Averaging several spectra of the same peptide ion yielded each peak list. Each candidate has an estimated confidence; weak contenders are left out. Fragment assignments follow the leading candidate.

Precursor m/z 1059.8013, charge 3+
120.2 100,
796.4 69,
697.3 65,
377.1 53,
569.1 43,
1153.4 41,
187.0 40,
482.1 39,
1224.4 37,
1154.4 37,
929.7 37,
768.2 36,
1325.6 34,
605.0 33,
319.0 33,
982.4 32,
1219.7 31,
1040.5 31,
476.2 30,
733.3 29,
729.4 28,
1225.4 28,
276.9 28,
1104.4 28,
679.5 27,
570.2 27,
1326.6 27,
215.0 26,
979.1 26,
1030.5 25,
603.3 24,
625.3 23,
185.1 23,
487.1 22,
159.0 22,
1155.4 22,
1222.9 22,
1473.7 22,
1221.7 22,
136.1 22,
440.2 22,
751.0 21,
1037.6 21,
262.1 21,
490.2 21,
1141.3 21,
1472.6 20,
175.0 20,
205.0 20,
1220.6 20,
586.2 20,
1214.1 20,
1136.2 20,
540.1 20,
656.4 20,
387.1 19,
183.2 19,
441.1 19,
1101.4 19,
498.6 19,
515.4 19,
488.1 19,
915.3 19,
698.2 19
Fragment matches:
mz,ion
175.0,y1
262.1,y2
319.0,y3
482.1,y4
569.1,y5
697.3,y6
796.4,y7
982.4,y8
1154.4,y10
1473.7,y13
377.1,b3
476.2,b4
605.0,b5
768.2,b6
915.3,b7
1101.4,b9
120.2,imm F
136.1,imm Y
159.0,imm W
698.2,y6 isotope
1155.4,y10 isotope
Plausible peptides:
1. NDM(ox)VEYFGEQLSGFAFTAN(deam)GWVQSYGSR (confidence 85%)
2. NDM(ox)VEYFGEQ(deam)LSGFAFTANGWVQSYGSR (confidence 15%)
These differ only in where the modification sits.
Calculated monoisotopic mass: 3176.3822 Da; Matched intensity: 41%

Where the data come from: Taxon: Zea mays. MS2 fragmentation method: HCD. MS2 resolution: low (0.5 m/z tolerance).